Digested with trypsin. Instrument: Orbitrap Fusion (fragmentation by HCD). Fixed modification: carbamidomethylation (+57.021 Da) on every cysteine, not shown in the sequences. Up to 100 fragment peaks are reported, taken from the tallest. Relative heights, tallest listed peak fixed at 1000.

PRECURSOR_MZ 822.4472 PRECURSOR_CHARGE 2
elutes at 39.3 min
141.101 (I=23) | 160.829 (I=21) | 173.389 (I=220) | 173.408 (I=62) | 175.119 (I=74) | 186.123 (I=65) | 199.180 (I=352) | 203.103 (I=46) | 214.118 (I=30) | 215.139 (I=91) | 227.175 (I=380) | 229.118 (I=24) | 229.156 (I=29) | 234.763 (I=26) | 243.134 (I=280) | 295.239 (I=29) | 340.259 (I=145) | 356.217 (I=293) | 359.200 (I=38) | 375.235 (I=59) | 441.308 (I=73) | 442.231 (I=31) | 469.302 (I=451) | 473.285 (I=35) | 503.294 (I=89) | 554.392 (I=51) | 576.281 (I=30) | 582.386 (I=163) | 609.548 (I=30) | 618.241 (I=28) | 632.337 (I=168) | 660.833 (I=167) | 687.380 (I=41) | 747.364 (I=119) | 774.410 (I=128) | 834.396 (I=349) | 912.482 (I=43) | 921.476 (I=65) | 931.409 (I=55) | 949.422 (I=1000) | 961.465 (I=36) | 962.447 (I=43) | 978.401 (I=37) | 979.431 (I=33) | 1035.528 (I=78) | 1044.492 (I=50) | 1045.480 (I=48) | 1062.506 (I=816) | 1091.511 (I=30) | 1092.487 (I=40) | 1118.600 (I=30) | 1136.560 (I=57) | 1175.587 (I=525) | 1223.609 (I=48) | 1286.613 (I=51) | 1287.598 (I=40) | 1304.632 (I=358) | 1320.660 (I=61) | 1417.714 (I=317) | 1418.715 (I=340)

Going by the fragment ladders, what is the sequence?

A neutral mass of 1642.880 Da follows from the precursor at m/z 822.4472 with charge 2+.

y series, reading in from the C-terminus, initial value water plus a proton (19.018):
y1 175.119: +156.101 = R
y3 375.235: +200.116 = possibly L/I + S, or T + V (order not shown)
y4 503.294: +128.059 = Q
y5 632.337: +129.043 = E
y6 747.364: +115.027 = D
y7 834.396: +87.032 = S
y8 949.422: +115.026 = D
y9 1062.506: +113.084 = L/I
y10 1175.587: +113.081 = L/I
y11 1304.632: +129.045 = E
y12 1417.714: +113.082 = L/I
From: last y ion; to: whole peptide (MH+); difference: 226.17 = perhaps L/I + L/I

b ladder (N-terminus first), start = proton (1.007):
b2 227.175: +226.168 = perhaps L/I + L/I
b3 340.259: +113.084 = L/I
b4 469.302: +129.043 = E
b5 582.386: +113.084 = L/I

These steps get as far as [226.168 Da]LELLDSDEQ[200.116 Da]R, leaving the gaps open. L is written for L/I.

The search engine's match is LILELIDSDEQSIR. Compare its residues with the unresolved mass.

The gap of 226.168 is LI, calculated 226.168.
The gap of 200.116 is SI, calculated 200.116.
Its calculated mass is 1642.878 Da, and the precursor gives 1642.880.

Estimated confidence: 99%
Peak assignments:
y1	175.12
a2	199.18
internal LE-CO	215.14
b2	227.18
internal ID	229.12
internal LE	243.13
b3	340.26
internal ILE	356.22
y3	375.24
a4	441.31
b4	469.30
y4	503.29
a5	554.39
b5	582.39
y5	632.34
y6	747.36
y7	834.40
y8-H2O	931.41
y8	949.42
y9-H2O	1044.49
y9-NH3	1045.48
y9	1062.51
y10	1175.59
y11-H2O	1286.61
y11-NH3	1287.60
y11	1304.63
y12	1417.71
y12 iso1	1418.72